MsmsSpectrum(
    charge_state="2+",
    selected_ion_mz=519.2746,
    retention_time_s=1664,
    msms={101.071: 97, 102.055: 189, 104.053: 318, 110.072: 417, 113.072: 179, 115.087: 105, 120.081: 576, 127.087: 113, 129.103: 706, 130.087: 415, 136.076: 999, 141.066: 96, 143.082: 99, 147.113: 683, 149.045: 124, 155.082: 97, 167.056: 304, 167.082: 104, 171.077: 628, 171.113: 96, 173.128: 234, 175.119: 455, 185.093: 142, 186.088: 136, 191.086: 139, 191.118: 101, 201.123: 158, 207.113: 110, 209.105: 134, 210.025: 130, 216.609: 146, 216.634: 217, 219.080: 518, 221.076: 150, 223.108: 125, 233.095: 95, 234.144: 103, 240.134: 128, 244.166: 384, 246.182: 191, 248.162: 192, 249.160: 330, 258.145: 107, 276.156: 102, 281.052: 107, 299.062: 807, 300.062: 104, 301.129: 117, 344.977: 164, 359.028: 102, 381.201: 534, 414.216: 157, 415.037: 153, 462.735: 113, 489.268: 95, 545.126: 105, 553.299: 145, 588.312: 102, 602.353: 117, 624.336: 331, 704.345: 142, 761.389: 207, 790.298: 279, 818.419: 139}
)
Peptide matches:
#1 LYHAFSATK	0.99
Modifications: none
Precursor error: +0.4 ppm
Share of listed intensity explained: 39%
Bonds covered: 6 of 8
Organism: Mus musculus
Order not fixed by the main ion series: F5-A7
Peak assignments: 110.072 -> Imm-H; 120.081 -> Imm-F; 129.103 -> y1-H2O; 130.087 -> y1-NH3; 136.076 -> Imm-Y; 147.113 -> y1; 248.162 -> y2; 249.160 -> a2; 381.201 -> y7++; 414.216 -> b3; 462.735 -> y8++; 553.299 -> y5; 624.336 -> y6; 761.389 -> y7

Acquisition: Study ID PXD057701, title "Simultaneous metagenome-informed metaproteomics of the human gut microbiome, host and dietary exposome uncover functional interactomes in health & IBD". The study's record names Homo sapiens and Mus musculus. Proteolysis: trypsin. Frag. method: HCD.